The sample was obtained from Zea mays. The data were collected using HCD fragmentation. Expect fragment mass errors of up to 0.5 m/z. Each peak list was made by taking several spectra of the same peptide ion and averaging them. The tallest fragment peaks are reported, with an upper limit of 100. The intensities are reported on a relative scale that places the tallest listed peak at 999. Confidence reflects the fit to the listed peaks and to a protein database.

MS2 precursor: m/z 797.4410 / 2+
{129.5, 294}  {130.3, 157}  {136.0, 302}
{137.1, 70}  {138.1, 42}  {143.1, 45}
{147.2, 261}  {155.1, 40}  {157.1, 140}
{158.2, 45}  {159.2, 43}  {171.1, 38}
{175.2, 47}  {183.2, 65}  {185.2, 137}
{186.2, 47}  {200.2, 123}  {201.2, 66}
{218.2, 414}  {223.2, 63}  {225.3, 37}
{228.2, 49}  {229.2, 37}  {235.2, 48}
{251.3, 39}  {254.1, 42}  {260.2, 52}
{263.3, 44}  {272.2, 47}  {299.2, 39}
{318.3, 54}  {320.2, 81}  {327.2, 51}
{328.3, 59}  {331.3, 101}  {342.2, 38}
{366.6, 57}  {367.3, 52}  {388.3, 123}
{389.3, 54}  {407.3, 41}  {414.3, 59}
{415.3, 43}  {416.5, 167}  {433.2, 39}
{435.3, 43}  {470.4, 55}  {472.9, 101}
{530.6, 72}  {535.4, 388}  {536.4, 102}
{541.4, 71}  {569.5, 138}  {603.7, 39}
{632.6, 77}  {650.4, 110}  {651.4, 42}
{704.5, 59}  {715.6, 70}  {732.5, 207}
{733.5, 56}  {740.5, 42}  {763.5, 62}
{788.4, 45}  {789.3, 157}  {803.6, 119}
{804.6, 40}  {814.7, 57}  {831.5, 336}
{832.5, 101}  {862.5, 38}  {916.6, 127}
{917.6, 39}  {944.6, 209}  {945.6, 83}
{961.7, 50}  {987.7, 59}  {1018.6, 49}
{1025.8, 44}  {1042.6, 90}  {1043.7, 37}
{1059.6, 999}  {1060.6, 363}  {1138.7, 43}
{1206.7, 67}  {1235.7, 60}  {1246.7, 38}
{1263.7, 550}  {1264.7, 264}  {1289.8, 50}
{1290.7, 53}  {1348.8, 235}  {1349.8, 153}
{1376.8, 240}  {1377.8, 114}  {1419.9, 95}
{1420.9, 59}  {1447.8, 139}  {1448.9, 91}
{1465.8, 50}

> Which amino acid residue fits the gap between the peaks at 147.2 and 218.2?
A gap of 71.0 fits alanine (A), residue mass 71.0.

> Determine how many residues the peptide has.
Number of residues: 14.

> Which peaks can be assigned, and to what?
{"147.2": "y_1 +K", "218.2": "y_2 +A", "331.3": "y_3 +L", "388.3": "y_4 +G", "535.4": "y_5 +F", "650.4": "y_6 +D", "763.5": "y_7 +I", "862.5": "y_8 +V", "1025.8": "y_9 +Y", "228.2": "b_2 +RA", "342.2": "b_3 +N", "470.4": "b_4 +Q", "569.5": "b_5 +V", "732.5": "b_6 +Y", "831.5": "b_7 +V", "416.5": "b_7^2", "944.6": "b_8 +I", "472.9": "b_8^2", "1059.6": "b_9 +D", "1206.7": "b_10 +F", "1263.7": "b_11 +G", "1376.8": "b_12 +L", "1447.8": "b_13 +A", "1042.6": "b_9-NH3", "1246.7": "b_11-NH3", "541.4": "a_5", "704.5": "a_6", "803.6": "a_7", "916.6": "a_8", "200.2": "a_2 or y_2-H2O", "1348.8": "y_12-H2O or a_12", "1419.9": "y_13-H2O or a_13", "789.3": "p-NH3^2", "136.0": "Imm-Y", "536.4": "y_5 13C", "651.4": "y_6 13C", "733.5": "b_6 13C", "832.5": "b_7 13C", "945.6": "b_8 13C", "1043.7": "b_9-NH3 13C", "1060.6": "b_9 13C", "1264.7": "b_11 13C", "1377.8": "b_12 13C", "1448.9": "b_13 13C"}

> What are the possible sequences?
RANQVYVIDFGLAK
Posterior probability: 99%
Alternatives: nothing close

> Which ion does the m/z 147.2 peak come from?
At m/z 147.2 the ion is y_1, which denotes the last residue (K), charge 1+.

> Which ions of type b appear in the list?
b2, b3, b4, b5, b6, b7, b8, b9, b10, b11, b12 and b13.

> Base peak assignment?
mz=1059.6; ion=b_9; description=the first 9 residues (RANQVYVID), charge 1+

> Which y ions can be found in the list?
y1, y2, y3, y4, y5, y6, y7, y8 and y9.